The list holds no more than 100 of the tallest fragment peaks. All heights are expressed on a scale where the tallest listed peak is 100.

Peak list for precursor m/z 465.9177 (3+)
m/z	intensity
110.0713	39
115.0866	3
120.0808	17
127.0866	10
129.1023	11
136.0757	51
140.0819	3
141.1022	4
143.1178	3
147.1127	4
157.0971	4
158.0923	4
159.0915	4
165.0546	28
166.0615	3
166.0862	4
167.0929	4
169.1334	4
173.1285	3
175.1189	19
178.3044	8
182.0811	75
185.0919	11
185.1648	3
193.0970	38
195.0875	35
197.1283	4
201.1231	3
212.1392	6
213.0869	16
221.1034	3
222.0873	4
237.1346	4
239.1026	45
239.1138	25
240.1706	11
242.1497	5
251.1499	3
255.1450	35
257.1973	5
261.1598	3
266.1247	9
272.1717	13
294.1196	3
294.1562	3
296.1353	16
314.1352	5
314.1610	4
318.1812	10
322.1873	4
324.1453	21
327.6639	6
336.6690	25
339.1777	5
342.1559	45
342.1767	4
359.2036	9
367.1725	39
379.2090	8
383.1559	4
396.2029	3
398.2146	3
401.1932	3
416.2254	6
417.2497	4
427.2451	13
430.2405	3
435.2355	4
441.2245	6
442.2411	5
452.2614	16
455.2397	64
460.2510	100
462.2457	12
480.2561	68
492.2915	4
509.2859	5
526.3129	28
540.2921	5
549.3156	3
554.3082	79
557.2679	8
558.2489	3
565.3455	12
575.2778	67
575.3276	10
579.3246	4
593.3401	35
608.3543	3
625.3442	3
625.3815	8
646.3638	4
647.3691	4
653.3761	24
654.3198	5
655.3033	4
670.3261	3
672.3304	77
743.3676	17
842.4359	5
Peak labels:
- y1 +R, 175.1189
- y2 +P, 272.1717
- y3 +S, 359.2036
- y4 +T, 460.2510
- y5 +D, 575.2778
- y6 +P, 672.3304
- y6 2+, 336.6690
- y7 +A, 743.3676
- y8 +V, 842.4359
- b2 +HG, 195.0875
- b3 +F, 342.1559
- b4 +L, 455.2397
- b5 +V, 554.3082
- b6 +V, 653.3761
- y1-NH3, 158.0923
- y2-NH3, 255.1450
- y3-NH3, 342.1767
- y4-H2O, 442.2411
- y5-H2O, 557.2679
- y5-NH3, 558.2489
- y6-H2O, 654.3198
- y6-NH3, 655.3033
- y6-H2O 2+, 327.6639
- y9-H2O 2+, 462.2457
- b3-H2O, 324.1453
- a2, 167.0929
- a3, 314.1610
- a4, 427.2451
- a5, 526.3129
- a6, 625.3815
- internal-SP-CO, 157.0971
- internal-SP, 185.0919
- internal-PD, 213.0869
- internal-FL, 261.1598
- internal-PDT, 314.1352
- internal-GFL, 318.1812
- internal-GFLV, 417.2497
- immonium H, 110.0713
- immonium F, 120.0808
Possible identities:
* HGFLVVAPDTSPR - 99%
Modified residues: none | Precursor mass error: +0.4 ppm | Bond coverage: 11 of 12 | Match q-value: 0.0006 | Taxon: Scylla paramamosain | Measured neutral mass: 1394.731 Da

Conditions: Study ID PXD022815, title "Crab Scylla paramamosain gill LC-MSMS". Species of origin: Scylla paramamosain. The proteins had been digested by trypsin. Recorded with HCD fragmentation (instrument: Orbitrap Fusion Lumos).